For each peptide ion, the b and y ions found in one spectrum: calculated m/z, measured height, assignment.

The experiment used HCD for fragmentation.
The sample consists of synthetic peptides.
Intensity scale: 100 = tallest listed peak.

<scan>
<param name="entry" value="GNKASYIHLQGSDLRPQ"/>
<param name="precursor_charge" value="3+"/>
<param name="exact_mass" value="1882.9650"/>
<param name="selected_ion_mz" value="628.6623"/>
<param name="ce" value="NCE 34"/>
<moz>147.076 172.072 244.129 300.167 371.204 513.314 575.802 715.373 734.383 757.392 772.395 900.453 1013.537 1150.596</moz>
<abundance>30 14 52 7 22 100 31 14 11 9 74 61 49 17</abundance>
<label>"y1" "b2" "y2" "b3" "b4" "y4" "y10^2" "y6" "b7" "y13^2" "y7" "y8" "y9" "y10"</label>
</scan>

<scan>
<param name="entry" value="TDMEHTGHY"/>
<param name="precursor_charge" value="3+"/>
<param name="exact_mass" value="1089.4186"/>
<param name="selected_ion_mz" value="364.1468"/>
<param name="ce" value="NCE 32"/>
<moz>182.081 217.082 307.638 319.140 376.162 477.209 614.268</moz>
<abundance>100 26 44 79 56 74 57</abundance>
<label>"y1" "b2" "y5^2" "y2" "y3" "y4" "y5"</label>
</scan>

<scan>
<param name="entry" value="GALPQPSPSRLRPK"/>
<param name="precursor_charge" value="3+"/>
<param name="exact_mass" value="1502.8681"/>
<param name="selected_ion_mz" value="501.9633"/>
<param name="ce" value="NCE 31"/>
<moz>129.066 147.113 242.150 244.166 339.203 427.272 470.788 519.314 583.344 631.870 688.412 748.399 1037.621</moz>
<abundance>2 3 5 1 1 1 1 58 9 100 4 3 1</abundance>
<label>"b2" "y1" "b3" "y2" "b4" "y7^2" "y8^2" "y9^2" "y10^2" "y11^2" "y12^2" "b8" "y9"</label>
</scan>

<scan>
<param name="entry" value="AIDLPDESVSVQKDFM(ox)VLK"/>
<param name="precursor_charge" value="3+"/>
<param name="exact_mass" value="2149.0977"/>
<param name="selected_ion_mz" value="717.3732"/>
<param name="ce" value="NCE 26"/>
<moz>147.113 185.128 260.197 300.155 413.239 763.400 820.914 869.440 925.982 945.961 983.496 1210.650</moz>
<abundance>7 14 3 39 8 5 2 100 12 2 66 2</abundance>
<label>"y1" "b2" "y2" "b3" "b4" "y13^2" "y14^2" "y15^2" "y16^2" "b17^2" "y17^2" "y10"</label>
</scan>